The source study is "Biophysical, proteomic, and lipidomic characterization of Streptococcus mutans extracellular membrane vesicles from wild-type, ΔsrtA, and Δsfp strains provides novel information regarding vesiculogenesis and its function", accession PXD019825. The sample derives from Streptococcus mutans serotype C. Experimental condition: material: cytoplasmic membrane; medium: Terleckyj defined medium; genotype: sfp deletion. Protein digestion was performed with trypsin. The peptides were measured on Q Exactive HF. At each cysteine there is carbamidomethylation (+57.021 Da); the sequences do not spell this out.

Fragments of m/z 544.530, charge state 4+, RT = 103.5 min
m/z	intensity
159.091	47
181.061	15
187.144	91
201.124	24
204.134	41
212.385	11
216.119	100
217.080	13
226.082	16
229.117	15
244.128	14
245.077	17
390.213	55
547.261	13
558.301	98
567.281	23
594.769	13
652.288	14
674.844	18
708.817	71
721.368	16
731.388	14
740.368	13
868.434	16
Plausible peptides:
#1 QDILDEIDKVHFYPAWGK at M+1 0.90
Modifications: none
Bond coverage: 5 of 17
Observed mass: 2174.091 Da (M+1 peak)
Stretches of unproven order: Q1-H11, P14-A15, G17-K18
Labelled peaks: 558.301 -> y5, 390.213 -> y3, 159.091 -> imm. W, 204.134 -> y2, 201.124 -> int(DI-CO), 567.281 -> b5-H2O, 245.077 -> int(DE), 868.434 -> y7, 721.368 -> y6, 226.082 -> b2-H2O, 229.117 -> int(DI), 244.128 -> int(DK), 217.080 -> int(DE-CO)